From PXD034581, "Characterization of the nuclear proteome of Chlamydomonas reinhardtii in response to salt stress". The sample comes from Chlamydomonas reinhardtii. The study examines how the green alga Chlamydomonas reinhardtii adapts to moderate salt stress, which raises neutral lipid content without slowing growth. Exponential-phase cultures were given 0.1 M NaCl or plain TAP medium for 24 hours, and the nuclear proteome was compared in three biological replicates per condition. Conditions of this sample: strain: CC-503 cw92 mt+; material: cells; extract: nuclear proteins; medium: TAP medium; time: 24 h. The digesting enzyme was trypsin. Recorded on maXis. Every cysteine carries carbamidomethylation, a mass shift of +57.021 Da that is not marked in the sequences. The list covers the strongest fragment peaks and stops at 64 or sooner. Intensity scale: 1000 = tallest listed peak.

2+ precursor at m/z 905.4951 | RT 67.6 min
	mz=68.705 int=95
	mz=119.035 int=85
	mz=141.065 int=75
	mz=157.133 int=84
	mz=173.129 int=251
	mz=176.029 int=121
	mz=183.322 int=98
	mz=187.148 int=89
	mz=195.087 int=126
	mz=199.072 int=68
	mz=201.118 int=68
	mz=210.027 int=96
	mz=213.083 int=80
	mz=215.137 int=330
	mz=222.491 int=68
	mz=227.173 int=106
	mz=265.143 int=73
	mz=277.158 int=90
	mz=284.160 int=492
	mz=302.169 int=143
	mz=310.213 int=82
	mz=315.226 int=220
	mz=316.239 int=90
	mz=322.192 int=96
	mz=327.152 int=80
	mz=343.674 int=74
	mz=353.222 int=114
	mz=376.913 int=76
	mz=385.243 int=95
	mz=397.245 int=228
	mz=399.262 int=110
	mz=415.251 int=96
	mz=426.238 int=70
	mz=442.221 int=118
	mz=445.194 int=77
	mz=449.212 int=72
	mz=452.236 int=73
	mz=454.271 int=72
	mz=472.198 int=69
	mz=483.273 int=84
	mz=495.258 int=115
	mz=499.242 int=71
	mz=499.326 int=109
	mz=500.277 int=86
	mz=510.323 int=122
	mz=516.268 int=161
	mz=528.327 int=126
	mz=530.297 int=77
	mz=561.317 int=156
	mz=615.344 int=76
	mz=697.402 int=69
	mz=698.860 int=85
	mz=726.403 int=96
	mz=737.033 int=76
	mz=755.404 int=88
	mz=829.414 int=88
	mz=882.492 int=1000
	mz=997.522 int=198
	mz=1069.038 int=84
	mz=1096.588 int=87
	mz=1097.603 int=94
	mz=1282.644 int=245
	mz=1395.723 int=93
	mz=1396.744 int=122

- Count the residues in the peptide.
  17 residues in total.

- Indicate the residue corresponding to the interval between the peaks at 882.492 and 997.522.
  The spacing of 115.030 matches aspartate (D), whose residue mass is 115.027.

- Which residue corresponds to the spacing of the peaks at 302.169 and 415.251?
  Between the peaks lies a gap of 113.082, matching leucine or isoleucine (L/I), for which the residue mass is 113.084.

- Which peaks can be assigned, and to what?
  m/z 322.19: y2
m/z 516.27: y4
m/z 615.34: y5
m/z 882.49: y8
m/z 997.52: y9
m/z 1282.64: y12
m/z 1395.72: y13
m/z 215.14: b2
m/z 302.17: b3
m/z 415.25: b4
m/z 1096.59: b11
m/z 442.22: y3-NH3
m/z 499.24: y4-NH3
m/z 284.16: b3-H2O
m/z 397.25: b4-H2O
m/z 510.32: b5-H2O
m/z 195.09: internal GH
m/z 227.17: internal LL

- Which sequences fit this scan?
  TLSLLGEVDPAVVGHFR, 99%